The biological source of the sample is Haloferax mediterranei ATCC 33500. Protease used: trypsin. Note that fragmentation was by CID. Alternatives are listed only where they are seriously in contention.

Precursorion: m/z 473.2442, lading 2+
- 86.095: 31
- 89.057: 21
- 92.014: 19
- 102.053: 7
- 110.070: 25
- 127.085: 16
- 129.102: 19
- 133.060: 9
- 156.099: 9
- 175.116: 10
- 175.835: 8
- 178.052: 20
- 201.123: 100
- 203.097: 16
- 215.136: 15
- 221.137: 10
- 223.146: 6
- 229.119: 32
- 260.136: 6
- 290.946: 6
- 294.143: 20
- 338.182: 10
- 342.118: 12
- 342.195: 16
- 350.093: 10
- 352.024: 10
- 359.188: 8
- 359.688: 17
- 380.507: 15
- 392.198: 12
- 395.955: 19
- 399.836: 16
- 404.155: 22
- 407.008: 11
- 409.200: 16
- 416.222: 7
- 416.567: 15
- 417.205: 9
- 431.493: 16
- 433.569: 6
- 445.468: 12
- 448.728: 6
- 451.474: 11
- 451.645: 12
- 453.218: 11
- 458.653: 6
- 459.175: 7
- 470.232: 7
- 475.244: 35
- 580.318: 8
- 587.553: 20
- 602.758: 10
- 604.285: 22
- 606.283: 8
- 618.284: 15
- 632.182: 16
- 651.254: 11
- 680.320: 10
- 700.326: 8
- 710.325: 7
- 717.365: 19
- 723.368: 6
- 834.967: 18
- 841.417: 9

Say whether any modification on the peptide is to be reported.
None.

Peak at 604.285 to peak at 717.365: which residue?
Gap: 113.080 | Match: leucine or isoleucine (L/I) | Residue mass: 113.084

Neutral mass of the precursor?
944.474 Da, the result of (m/z minus 1.00728) times 2.

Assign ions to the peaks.
y1 175.116; y2 338.182; y3 475.244; y4 604.285; y5 717.365; y5 2+ 359.188; b2 229.119; a2 201.123; imm L/I 86.095; imm H 110.070

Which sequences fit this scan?
DILEHYR (prob. 0.95)

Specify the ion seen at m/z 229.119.
That's b2 at m/z 229.119, in other words the first 2 residues (DI), charge 1+.

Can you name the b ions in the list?
b2.

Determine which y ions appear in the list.
y1, y2, y3, y4 and y5.

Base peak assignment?
The signal at m/z 201.123 is annotated a2: the first 2 residues (DI), charge 1+, minus CO.